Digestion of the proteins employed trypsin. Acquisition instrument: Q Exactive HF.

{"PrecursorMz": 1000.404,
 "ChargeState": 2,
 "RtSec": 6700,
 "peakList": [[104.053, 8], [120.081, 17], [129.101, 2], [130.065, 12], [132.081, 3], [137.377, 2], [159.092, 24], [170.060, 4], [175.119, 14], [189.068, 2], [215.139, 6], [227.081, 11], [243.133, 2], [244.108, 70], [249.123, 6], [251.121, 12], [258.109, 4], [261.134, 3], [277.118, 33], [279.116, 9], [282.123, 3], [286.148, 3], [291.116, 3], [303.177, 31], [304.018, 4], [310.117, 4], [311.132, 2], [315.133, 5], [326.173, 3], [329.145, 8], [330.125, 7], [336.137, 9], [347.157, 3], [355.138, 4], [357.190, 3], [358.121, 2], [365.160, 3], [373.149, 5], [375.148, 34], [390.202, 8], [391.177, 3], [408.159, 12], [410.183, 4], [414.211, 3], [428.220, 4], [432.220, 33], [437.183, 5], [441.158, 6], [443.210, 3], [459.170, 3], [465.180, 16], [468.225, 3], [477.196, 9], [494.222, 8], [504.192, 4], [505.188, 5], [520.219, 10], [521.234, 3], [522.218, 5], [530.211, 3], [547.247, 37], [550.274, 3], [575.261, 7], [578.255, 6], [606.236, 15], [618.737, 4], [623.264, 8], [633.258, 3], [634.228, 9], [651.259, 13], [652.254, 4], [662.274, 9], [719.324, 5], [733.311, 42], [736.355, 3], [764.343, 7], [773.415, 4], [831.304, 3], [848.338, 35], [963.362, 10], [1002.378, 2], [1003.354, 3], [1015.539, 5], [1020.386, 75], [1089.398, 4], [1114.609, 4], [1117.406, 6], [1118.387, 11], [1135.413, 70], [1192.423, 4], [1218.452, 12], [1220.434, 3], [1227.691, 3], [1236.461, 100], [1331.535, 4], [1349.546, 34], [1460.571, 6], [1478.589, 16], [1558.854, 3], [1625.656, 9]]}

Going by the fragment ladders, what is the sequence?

A neutral mass of 1998.793 Da follows from the precursor at m/z 1000.404 with charge 2+.

The y ladder begins at 19.018 (water plus a proton) and is read from the C-terminus:
y1 175.119: +156.101 = R
y2 303.177: +128.058 = Q
y3 432.220: +129.043 = E
y4 547.247: +115.027 = D
y5 662.274: +115.027 = D
y6 733.311: +71.037 = A
y7 848.338: +115.027 = D
y8 963.362: +115.024 = D
y9 1020.386: +57.024 = G
y10 1135.413: +115.027 = possibly D
y11 1236.461: +101.048 = T
y12 1349.546: +113.085 = L/I
y13 1478.589: +129.043 = E
y14 1625.656: +147.067 = F
Taking the last y ion from MH+ leaves 374.14 = a gap, left open

b-ion ladder, read starting at the N-terminus, from a single proton (1.007):
b2 244.108: +243.101 = perhaps D + Q, or E + N, or G + W (order unknown)
b3 375.148: +131.040 = M
b4 522.218: +147.070 = F
b5 651.259: +129.041 = E
b6 764.343: +113.084 = L/I

The steps fix <243.101>MFELT<115.027>GDDADDEQR, where a mass stands for residues that they leave open. L stands for leucine or isoleucine, which have the same mass.

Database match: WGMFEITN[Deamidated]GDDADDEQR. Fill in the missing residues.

WG accounts for the 243.101 gap (calc. 243.101).
N[Deamidated] accounts for the 115.027 gap (calc. 115.027).
Total: 1998.790 Da calculated, 1998.793 Da from the precursor.

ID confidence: 0.99
Peak labels:
m/z 104.053: immonium M
m/z 120.081: immonium F
m/z 159.092: immonium W
m/z 175.119: y1
m/z 189.068: int GM
m/z 215.139: int IT
m/z 243.133: int EI
m/z 244.108: b2
m/z 249.123: int FE-CO
m/z 251.121: int MF-CO
m/z 258.109: int EQ
m/z 277.118: int FE
m/z 279.116: int MF
m/z 286.148: y2-NH3
m/z 303.177: y2
m/z 336.137: int GMF
m/z 347.157: a3
m/z 375.148: b3
m/z 390.202: int FEI
m/z 408.159: int MFE
m/z 414.211: y3-H2O
m/z 432.220: y3
m/z 465.180: int GMFE
m/z 494.222: a4
m/z 522.218: b4
m/z 547.247: y4
m/z 618.737: y11++
m/z 623.264: a5
m/z 651.259: b5
m/z 662.274: y5
m/z 733.311: y6
m/z 764.343: b6
m/z 831.304: y7-NH3
m/z 848.338: y7
m/z 963.362: y8
m/z 1002.378: y9-H2O
m/z 1003.354: y9-NH3
m/z 1020.386: y9
m/z 1117.406: y10-H2O
m/z 1118.387: y10-NH3
m/z 1135.413: y10
m/z 1218.452: y11-H2O
m/z 1236.461: y11
m/z 1331.535: y12-H2O
m/z 1349.546: y12
m/z 1460.571: y13-H2O
m/z 1478.589: y13
m/z 1625.656: y14